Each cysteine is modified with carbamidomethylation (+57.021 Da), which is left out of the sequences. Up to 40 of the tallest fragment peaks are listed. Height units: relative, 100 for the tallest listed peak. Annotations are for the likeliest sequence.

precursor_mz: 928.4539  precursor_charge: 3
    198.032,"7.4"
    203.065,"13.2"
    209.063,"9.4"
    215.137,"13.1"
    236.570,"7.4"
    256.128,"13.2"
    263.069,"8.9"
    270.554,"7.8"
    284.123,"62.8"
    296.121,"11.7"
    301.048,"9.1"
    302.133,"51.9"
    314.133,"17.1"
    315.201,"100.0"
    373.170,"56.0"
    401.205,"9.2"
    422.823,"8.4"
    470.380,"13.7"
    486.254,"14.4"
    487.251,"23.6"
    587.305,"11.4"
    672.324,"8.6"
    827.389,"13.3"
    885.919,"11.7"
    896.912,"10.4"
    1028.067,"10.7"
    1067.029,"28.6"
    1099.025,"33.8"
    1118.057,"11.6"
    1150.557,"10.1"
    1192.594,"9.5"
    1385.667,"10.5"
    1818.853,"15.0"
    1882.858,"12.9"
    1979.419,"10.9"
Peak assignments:
b2	203.065
internal-LT	215.137
b3-H2O	284.123
internal-PSE-H2O	296.121
b3	302.133
internal-PSE	314.133
y3	315.201
b4	373.170
b5	486.254
y5	487.251
b6	587.305
y8	827.389
y17 2+	885.919
y21-CH4SO 2+	1067.029
y21 2+	1099.025
y13	1385.667
Candidate: DSVALTPSEIAEGQALM[Oxidation]ARPQDGDPAK - very likely, 90%
Modified residues: oxidation on M17; Molecular formula: C116H191N33O44S; Explained intensity: 71%; Bonds covered: 10 of 26; Protein match: Putative Peptidyl-prolyl cis-trans isomerase D (NITMOv2_0866, A0A0K2G8J9); Precursor neutral mass: 2782.340 Da; Order taken from the database: D1-S2, P7-I10, A11-Q14, A15-R19, P20-D22, G23-D24, P25-K27

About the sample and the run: Sample species: Nitrospira moscoviensis. Conditions of this sample: run type: fraction series; strain: M-1; genome: NZ_CP011801.1; material: cells; medium: NOB mineral salts medium with nitrite; setting: membrane bioreactor, steady state; extract: soluble protein fraction, high pH reversed-phase fractionated; fraction: high pH fraction 4. The proteins underwent trypsin digestion. Measured on Q Exactive.